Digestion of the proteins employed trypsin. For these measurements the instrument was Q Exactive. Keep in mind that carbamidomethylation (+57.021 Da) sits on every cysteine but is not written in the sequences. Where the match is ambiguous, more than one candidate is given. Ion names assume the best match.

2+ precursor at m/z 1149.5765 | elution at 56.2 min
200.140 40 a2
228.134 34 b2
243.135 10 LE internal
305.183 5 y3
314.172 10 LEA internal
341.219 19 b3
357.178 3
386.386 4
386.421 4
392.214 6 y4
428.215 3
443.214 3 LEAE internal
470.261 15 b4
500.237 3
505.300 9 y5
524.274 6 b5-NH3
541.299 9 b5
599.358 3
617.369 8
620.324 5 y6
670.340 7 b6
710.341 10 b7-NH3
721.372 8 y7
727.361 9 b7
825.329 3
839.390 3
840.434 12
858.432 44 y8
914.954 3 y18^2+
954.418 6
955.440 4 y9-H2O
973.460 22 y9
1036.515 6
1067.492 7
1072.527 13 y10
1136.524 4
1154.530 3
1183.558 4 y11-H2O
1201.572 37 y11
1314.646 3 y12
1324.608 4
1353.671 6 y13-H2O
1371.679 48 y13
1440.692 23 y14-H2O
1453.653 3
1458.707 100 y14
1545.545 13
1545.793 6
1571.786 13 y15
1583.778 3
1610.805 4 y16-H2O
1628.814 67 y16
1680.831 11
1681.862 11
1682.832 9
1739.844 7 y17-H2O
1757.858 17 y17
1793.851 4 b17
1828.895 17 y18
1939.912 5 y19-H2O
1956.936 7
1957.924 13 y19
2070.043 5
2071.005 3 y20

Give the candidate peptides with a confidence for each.
NILEAEGISGIEVDHTDLSSAK
Est. probability: 99%